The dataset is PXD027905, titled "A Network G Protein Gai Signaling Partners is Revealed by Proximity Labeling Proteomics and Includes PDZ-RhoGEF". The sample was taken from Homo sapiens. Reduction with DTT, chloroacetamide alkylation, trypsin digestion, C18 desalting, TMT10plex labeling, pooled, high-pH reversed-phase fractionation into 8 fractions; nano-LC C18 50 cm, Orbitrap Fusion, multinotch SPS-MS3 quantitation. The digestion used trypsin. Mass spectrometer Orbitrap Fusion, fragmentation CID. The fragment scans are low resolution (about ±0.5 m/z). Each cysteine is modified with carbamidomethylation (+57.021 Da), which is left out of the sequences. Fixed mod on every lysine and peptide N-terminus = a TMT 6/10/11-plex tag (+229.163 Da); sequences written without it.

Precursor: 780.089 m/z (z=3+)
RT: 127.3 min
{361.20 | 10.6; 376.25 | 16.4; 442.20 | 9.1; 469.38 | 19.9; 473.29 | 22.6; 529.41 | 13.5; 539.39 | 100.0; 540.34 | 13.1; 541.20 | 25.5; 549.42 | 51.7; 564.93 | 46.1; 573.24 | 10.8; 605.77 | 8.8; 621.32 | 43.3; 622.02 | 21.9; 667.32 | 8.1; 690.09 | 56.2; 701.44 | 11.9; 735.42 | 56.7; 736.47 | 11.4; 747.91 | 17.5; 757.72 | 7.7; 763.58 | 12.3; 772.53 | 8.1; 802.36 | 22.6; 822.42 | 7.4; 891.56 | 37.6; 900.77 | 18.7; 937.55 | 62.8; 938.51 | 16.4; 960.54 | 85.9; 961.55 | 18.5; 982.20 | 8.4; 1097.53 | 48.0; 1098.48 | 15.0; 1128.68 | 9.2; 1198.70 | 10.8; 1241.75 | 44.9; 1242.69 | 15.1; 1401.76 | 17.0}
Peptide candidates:
  QTYLPQPAICPDSVYK [secure]
Modifications: only the fixed ones; Molecular formula: C101[13C]8H170N22[15N]2O30S; Intensity explained: 85%; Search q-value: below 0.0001; Taxon: Homo sapiens; Measured neutral mass: 2337.245 Da
Identified fragments: 539.39 -> y2, 960.54 -> b6, 937.55 -> y6, 735.42 -> b4, 690.09 -> y10^2, 549.42 -> y7^2, 1097.53 -> y7, 564.93 -> b8^2, 1241.75 -> b9, 621.32 -> b9^2, 891.56 -> b14-H2O^2, 802.36 -> y12^2, 469.38 -> y6^2, 900.77 -> b14^2, 961.55 -> b6 isotope, 1401.76 -> b10, 376.25 -> y1, 938.51 -> y6 isotope, 1242.69 -> b9 isotope, 1098.48 -> y7 isotope, 529.41 -> b7^2, 540.34 -> y2 isotope, 701.44 -> b10^2, 736.47 -> b4 isotope, 1128.68 -> b8, 442.20 -> b2-NH3, 605.77 -> y8^2, 982.20 -> b15^2 or y15-H2O^2, 822.42 -> y5-H2O